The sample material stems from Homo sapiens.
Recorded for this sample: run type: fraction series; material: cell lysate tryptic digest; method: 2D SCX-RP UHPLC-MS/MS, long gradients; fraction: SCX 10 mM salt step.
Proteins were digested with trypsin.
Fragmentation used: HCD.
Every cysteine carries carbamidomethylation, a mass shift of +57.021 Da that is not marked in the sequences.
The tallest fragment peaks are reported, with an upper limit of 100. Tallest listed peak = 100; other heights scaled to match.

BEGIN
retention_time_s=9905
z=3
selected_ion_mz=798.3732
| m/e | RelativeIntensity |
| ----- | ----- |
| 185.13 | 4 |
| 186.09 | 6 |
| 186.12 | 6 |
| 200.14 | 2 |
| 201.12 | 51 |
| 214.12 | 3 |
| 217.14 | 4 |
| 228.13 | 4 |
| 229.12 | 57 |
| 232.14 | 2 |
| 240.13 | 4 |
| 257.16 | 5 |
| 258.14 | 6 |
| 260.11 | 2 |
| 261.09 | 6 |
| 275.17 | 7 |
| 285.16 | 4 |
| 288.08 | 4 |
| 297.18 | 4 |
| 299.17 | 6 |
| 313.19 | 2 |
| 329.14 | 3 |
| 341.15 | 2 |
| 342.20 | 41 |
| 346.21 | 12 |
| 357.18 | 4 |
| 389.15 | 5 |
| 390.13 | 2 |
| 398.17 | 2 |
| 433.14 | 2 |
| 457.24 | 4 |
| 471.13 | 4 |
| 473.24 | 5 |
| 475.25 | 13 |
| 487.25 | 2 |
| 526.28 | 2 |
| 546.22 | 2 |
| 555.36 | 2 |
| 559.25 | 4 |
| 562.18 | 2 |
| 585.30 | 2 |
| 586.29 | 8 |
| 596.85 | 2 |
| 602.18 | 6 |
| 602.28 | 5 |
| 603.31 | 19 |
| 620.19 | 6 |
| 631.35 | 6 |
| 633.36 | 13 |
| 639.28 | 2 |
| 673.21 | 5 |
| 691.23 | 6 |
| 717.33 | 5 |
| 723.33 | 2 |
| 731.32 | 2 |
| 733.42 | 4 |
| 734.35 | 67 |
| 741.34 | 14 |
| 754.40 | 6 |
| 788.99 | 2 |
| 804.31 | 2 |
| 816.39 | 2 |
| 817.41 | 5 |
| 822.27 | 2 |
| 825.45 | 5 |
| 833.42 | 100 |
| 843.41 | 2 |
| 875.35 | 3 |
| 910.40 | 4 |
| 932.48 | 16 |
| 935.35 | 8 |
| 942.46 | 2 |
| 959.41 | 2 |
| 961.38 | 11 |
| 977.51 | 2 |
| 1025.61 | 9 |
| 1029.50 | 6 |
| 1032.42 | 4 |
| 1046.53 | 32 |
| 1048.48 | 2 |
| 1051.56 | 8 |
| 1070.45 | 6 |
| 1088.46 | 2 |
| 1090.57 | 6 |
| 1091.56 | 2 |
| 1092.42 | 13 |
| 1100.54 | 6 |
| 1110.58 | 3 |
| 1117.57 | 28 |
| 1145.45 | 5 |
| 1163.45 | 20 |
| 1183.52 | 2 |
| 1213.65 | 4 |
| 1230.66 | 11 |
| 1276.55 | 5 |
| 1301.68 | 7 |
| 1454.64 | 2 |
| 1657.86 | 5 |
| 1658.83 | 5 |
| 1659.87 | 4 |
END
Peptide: DLLMEEDDMALANVVMQEAQK (confidence 99%)
Mods: none | Theoretical neutral mass: 2392.0960 Da | Protein match: Condensin-2 complex subunit D3 (NCAPD3, P42695) | Location: 1166-1186 | Organism: Homo sapiens | Order not fixed by the main ion series: D1-L2, Q20-K21
Fragment matches: int(AL) 185.13, int(AN) 186.09, int(NV-CO) 186.12, a2 201.12, int(NV) 214.12, b2 229.12, y2-H2O 257.16, y2-NH3 258.14, int(MQ) 260.11, int(ME) 261.09, y2 275.17, int(ANV) 285.16, int(LAN) 299.17, int(NVV) 313.19, int(QEA) 329.14, b3 342.20, y3 346.21, int(MQE) 389.15, int(MEE) 390.13, int(DDMA) 433.14, y4-H2O 457.24, b4 473.24, y4 475.25, y5-H2O 585.30, y5-NH3 586.29, b5 602.28, y5 603.31, y6-NH3 717.33, b6 731.32, y6 734.35, y7-NH3 816.39, y7 833.42, y8 932.48, b8 961.38, y9-NH3 1029.50, y9 1046.53, b9 1092.42, y10-NH3 1100.54, y10 1117.57, b10-H2O 1145.45, b10 1163.45, y11 1230.66, b11 1276.55, y12 1301.68